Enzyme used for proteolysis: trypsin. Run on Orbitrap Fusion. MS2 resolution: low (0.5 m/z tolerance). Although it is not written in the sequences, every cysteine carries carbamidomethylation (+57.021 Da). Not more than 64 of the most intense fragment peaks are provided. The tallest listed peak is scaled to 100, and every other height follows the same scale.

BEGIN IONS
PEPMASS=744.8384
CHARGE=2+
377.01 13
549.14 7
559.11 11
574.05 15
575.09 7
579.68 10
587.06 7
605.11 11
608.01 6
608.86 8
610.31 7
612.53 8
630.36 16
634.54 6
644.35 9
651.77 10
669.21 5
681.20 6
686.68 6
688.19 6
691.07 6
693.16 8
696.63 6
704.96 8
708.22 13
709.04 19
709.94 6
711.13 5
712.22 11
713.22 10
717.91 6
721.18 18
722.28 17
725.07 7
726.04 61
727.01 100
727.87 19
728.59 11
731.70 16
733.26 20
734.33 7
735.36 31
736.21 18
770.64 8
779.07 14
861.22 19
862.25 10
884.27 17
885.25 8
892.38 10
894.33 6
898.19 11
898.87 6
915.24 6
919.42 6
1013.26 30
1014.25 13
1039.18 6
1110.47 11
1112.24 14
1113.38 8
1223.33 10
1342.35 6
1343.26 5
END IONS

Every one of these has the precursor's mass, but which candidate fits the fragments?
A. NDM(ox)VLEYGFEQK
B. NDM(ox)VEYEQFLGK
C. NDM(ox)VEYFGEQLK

C, NDM(ox)VEYFGEQLK.

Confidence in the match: confident
Fragment ions: b3+ 377.01; y5+ 574.05; y5+ 13C 575.09; b5-H2O+ 587.06; b5+ 605.11; y10++ 630.36; y6+ 721.18; precursor-H2O++ 735.36; y7+ 884.27; y7+ 13C 885.25; b7-NH3+ 898.19; b7+ 915.24; y8+ 1013.26; y8+ 13C 1014.25; y9+ 1112.24; y9+ 13C 1113.38; b11+ 1342.35; b11+ 13C 1343.26